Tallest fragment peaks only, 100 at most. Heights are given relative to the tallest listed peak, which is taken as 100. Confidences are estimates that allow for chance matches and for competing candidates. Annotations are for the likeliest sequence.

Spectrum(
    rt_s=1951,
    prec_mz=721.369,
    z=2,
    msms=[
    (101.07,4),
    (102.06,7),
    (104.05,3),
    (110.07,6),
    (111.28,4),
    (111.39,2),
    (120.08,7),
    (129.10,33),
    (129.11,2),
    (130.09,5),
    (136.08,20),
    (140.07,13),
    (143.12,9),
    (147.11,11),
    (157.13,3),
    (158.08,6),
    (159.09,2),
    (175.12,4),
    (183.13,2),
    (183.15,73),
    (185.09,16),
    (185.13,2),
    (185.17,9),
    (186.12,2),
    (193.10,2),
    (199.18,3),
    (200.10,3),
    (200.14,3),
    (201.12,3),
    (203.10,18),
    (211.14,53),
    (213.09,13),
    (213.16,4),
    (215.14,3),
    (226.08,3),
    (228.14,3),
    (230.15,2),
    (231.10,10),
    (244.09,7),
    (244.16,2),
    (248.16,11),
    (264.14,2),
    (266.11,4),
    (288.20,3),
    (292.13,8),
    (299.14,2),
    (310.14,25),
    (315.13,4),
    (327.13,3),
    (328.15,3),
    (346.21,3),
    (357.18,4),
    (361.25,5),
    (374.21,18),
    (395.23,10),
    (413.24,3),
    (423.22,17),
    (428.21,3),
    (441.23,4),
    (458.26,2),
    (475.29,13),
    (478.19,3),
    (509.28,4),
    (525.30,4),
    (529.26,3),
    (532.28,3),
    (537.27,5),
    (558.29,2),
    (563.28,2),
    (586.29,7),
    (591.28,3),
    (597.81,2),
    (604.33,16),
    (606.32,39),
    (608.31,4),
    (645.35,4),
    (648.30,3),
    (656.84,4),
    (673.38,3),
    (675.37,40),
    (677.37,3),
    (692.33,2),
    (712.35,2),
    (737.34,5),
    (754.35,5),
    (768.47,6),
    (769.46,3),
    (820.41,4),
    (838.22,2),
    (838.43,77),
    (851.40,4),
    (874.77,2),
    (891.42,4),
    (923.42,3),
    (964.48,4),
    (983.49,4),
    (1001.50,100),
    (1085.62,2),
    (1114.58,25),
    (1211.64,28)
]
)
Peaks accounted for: y1 147.11, y2 248.16, y3 361.25, y4 475.29, y5 604.33, y6 675.37, y7 838.43, y8 1001.50, y9 1114.58, y10 1211.64, y10++ 606.32, y11++ 656.84, b2 231.10, b3 328.15, b4 441.23, y1-H2O 129.10, y1-NH3 130.09, y2-H2O 230.15, y4-NH3 458.26, y7-H2O 820.41, y8-H2O 983.49, y10-NH3++ 597.81, b2-H2O 213.09, b3-H2O 310.14, b4-H2O 423.22, b5-H2O 586.29, a1 102.06, a2 203.10, a4 413.24, parent-H2O++ 712.35, PL-CO internal 183.15, NL-CO internal 200.14, PL internal 211.14, LT internal 215.14, EN-H2O internal 226.08, NL internal 228.14, EN internal 244.09, YY-CO internal 299.14, AEN internal 315.13, YY internal 327.13, ENL internal 357.18, PLY internal 374.21, AENL internal 428.21, YAEN internal 478.19, PLYY internal 537.27, PLYYA internal 608.31, immonium Y 136.08
First choice: ETPLYYAENLTK (almost certain, 99%)
PTMs: none
Bond coverage: 11 of 11
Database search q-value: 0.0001
Stretches of unproven order: none

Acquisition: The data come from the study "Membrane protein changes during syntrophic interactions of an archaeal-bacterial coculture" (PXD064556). Species in the dataset: Nitratidesulfovibrio vulgaris str. Hildenborough and Methanococcus maripaludis S2. Sample details: treatment: monoculture; material: whole cells; medium: CCMA medium, anaerobic, 37 °C; time: stationary phase. Digestion protease: trypsin. Fragmentation: HCD; instrument: Orbitrap Exploris 480.